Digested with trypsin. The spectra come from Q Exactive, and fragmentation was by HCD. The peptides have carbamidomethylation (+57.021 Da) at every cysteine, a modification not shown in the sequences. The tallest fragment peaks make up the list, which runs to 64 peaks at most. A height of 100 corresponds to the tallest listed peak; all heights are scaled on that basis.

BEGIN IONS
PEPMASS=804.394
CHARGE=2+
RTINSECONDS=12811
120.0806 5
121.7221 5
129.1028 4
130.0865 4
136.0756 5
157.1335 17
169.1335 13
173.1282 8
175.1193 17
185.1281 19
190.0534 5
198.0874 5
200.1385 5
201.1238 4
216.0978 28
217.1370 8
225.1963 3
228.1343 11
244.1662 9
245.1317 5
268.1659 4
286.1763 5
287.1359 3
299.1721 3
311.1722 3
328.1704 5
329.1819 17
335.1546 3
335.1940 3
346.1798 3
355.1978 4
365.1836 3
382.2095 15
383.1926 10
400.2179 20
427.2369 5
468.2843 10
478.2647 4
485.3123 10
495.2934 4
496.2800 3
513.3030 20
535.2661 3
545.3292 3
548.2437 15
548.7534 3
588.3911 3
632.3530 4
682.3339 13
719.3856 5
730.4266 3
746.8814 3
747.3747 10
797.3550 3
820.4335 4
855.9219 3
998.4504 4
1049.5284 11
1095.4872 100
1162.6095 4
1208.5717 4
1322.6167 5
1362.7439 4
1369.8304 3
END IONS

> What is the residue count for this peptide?
14 residues in total.

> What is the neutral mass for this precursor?
1606.773 Da, calculated as (m/z − 1.00728) × 2.

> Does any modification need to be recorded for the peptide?
Modifications to report: none.

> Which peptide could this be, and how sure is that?
ALTNLPSNDFSLCR
Probability correct: 99%

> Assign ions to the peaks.
120.0806	immonium F
157.1335	a2
173.1282	SL-CO internal
175.1193	y1
185.1281	b2
198.0874	TN-H2O internal
200.1385	NL-CO internal
201.1238	SL internal
216.0978	TN internal
228.1343	NL internal
268.1659	b3-H2O
286.1763	b3
311.1722	LTN-H2O internal
329.1819	LTN internal
382.2095	b4-H2O
383.1926	b4-NH3
400.2179	b4
495.2934	b5-H2O
496.2800	b5-NH3
513.3030	b5
535.2661	y4
548.2437	y9++
682.3339	y5
797.3550	y6
1095.4872	y9
1208.5717	y10
1322.6167	y11

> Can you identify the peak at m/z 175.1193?
The m/z 175.1193 peak is y1, meaning the last residue (R), charge 1+.

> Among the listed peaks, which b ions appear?
b2, b3, b4 and b5.

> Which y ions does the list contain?
y1, y4, y5, y6, y9, y10 and y11.

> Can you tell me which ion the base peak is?
The annotation at m/z 1095.4872 is y9, which stands for the last 9 residues (PSNDFSLCR), charge 1+.